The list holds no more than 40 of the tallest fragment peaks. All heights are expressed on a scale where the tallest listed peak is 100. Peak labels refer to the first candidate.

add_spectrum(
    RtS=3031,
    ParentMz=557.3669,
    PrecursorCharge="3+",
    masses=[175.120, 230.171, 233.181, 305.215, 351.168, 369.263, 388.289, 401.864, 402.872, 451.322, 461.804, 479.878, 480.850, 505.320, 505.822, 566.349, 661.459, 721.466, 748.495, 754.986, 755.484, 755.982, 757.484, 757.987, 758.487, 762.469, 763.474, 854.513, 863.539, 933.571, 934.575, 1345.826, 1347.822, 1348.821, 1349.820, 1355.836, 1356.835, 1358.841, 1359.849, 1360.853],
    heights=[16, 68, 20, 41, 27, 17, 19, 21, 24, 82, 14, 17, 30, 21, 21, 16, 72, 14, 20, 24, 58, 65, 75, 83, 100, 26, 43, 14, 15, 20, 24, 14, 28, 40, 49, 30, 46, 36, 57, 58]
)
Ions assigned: [(451.32, "y1 +K[TMTpro]"), (661.46, "y3 +PL"), (748.50, "y4 +S"), (933.57, "y6 +AN"), (369.26, "b1^2+ +[TMTpro]-K[TMTpro]"), (461.80, "b3^2+ +AN"), (505.32, "b4^2+ +S"), (305.22, "cleaved tag"), (505.82, "b4^2+ 13C")]
Proposed sequence: [TMTpro]-K[TMTpro]ANSPLK[TMTpro]
P(correct): 0.95
Alternative assignments: -
Formula: C57[13C]21H135N13[15N]6O19
Calculated monoisotopic mass: 1669.0708 Da
Explained intensity: 21%
Cleavages seen: 4 of 6
Residues whose order the peaks leave open: A2-N3, P5-L6

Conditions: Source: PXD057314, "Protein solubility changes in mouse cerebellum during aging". The analysed material came from Mus musculus. Conditions of this sample: run type: fraction series; material: cerebellum; fraction: 30. The proteins were cleaved with trypsin. Data were collected with HCD fragmentation on Orbitrap Exploris 480.